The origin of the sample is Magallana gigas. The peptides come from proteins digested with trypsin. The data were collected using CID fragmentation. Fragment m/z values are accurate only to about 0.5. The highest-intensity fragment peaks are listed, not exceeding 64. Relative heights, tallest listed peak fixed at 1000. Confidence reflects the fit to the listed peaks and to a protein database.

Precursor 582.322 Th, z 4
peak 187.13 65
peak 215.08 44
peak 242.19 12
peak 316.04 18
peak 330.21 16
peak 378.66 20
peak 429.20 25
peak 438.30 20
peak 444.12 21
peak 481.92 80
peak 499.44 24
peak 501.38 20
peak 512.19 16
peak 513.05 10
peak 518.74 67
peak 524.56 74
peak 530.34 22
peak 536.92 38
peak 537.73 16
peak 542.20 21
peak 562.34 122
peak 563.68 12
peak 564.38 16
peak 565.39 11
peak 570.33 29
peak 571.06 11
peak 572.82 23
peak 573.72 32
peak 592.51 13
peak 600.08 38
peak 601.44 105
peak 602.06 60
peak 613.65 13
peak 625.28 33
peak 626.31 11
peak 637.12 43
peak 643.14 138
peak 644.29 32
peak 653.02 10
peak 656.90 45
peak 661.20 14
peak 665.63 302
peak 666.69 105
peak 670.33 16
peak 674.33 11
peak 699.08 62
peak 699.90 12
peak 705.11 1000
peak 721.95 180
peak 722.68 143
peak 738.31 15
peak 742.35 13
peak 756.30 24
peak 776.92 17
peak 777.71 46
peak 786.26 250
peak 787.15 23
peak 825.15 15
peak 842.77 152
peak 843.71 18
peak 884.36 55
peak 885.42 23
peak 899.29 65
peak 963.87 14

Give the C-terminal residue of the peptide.
That is arginine (R).

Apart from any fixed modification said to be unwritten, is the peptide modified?
No, none.

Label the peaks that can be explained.
y10++ 536.92
y11++ 601.44
y12++ 665.63
y13++ 721.95
y14++ 786.26
y15++ 842.77
y15+++ 562.34
y19+++ 705.11
b2 215.08
b5 530.34
b6 643.14
b7 756.30
b8 884.36
b6-H2O 625.28
a2 187.13
b6-H2O isotope 626.31
b6 isotope 644.29
b8 isotope 885.42

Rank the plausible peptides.
TLDAEILQLQEDLAAAEKAKR - firm

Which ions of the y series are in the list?
y10, y11, y12, y13, y14, y15 and y19.

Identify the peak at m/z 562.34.
It is y15+++ at m/z 562.34: the last 15 residues (LQLQEDLAAAEKAKR), charge 3+.

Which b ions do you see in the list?
b2, b5, b6, b7 and b8.

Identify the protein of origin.
Myosin heavy chain, non-muscle (CGI_10008717, K1QXX7), residues 1448 to 1468 (not unique: other genes encoding it, 2).